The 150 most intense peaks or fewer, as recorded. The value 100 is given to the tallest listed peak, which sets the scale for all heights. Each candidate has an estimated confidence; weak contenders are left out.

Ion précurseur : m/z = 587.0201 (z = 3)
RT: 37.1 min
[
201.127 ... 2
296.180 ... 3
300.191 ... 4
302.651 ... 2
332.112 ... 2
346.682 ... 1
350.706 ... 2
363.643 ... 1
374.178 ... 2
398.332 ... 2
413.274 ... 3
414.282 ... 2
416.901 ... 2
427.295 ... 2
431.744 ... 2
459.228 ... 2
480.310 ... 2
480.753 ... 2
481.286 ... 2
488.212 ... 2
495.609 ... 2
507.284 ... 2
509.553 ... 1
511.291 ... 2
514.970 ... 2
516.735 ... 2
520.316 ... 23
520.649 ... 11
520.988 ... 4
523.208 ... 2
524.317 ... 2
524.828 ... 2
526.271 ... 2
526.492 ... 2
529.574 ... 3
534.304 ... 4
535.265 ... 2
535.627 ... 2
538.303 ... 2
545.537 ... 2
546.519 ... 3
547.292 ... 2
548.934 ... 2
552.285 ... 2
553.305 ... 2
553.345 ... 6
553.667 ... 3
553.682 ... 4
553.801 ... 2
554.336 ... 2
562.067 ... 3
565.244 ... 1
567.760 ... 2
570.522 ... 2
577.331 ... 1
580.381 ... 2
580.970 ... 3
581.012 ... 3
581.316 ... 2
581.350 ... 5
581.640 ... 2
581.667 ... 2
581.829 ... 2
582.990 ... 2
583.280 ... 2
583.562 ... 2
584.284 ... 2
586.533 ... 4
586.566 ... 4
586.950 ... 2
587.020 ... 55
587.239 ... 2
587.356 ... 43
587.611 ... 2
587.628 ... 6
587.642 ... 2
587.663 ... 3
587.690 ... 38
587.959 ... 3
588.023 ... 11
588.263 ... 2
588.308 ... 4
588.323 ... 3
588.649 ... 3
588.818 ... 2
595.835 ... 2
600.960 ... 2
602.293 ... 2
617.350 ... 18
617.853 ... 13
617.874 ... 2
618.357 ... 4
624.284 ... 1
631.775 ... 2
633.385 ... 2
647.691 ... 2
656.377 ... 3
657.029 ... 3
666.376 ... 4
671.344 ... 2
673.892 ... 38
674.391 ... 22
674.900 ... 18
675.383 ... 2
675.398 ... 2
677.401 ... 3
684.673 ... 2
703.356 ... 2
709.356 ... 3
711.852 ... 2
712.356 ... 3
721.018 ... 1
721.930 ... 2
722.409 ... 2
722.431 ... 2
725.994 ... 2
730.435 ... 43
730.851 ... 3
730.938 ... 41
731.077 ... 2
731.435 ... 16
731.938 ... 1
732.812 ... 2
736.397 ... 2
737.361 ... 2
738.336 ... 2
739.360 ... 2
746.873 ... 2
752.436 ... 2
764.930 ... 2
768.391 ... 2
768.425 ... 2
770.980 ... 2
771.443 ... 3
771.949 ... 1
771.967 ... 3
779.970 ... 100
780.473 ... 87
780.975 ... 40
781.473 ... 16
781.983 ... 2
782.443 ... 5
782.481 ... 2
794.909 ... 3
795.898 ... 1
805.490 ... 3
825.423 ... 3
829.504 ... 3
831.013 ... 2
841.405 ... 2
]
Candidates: {"TVVLLADNKKNVVAFK": "firm"}
Formula: C81H139N21O22 | Calculated monoisotopic mass: 1758.0404 Da | Precursor mass error: -1.1 ppm | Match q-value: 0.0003
Peak identities:
201.13 b2
300.19 b3
413.27 b4
520.32 y14^3
520.65 y14^3 13C
520.99 y14^3 13C2
524.32 y9^2
581.01 precursor-H2O^3
581.35 precursor-NH3^3
581.83 y10^2
587.02 precursor^3
587.36 precursor^3 13C
617.35 y11^2
617.85 y11^2 13C
618.36 y11^2 13C2
673.89 y12^2
674.39 y12^2 13C
677.40 y6
721.93 y13-NH3^2
722.43 y13-NH3^2 13C
730.44 y13^2
730.94 y13^2 13C
731.44 y13^2 13C2
731.94 y13^2 13C3
779.97 y14^2
780.47 y14^2 13C
780.98 y14^2 13C2
781.47 y14^2 13C3
805.49 y7
829.50 y15^2

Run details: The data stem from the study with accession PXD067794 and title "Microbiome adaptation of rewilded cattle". The sample originates from Bos taurus. Conditions of this sample: material: feces; setting: rewilded free-ranging herd, forest and coastal foraging; extract: microbial cell protein, in-gel tryptic digest. Protease used: trypsin. Mass spectrometer used: timsTOF Pro.